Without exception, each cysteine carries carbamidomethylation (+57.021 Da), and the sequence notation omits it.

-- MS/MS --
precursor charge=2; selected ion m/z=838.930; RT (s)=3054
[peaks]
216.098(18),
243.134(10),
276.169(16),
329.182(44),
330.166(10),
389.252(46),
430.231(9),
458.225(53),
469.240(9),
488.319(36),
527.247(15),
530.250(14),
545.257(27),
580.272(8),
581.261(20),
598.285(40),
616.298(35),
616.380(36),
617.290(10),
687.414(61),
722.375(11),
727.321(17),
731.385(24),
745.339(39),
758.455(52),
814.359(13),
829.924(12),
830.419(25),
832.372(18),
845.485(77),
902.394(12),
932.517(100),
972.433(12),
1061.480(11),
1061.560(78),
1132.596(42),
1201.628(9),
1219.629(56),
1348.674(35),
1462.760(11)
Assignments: 216.098: b2+; 243.134: int IE; 276.169: y2+; 329.182: b3+; 330.166: int IES; 389.252: y3+; 430.231: a4+; 458.225: b4+; 488.319: y4+; 527.247: b5-H2O+; 545.257: b5+; 598.285: b6-H2O+; 616.298: b6+; 616.380: y5+; 687.414: y6+; 722.375: y14-H2O++; 727.321: b7-H2O+; 731.385: y14++; 745.339: b7+; 758.455: y7+; 814.359: b8-H2O+; 829.924: prec-H2O++; 830.419: prec-NH3++; 832.372: b8+; 845.485: y8+; 932.517: y9+; 972.433: b10-H2O+; 1061.480: b11+; 1061.560: y10+; 1132.596: y11+; 1201.628: y12-H2O+; 1219.629: y12+; 1348.674: y13+
Likeliest peptide: SQIESAESSAAQVLTR
Probability: 99%
Alternative assignments: none found
Modifications: none
Calculated monoisotopic mass: 1675.8377 Da
Cleavages seen: 13 of 15
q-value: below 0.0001
Measured neutral mass: 1675.845 Da
Stretches of unproven order: S1-Q2, T15-R16

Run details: The specimen is from Adineta vaga. Experimental condition: material: whole animal soluble protein extract. Proteins were digested with trypsin. Note that the instrument was timsTOF Pro.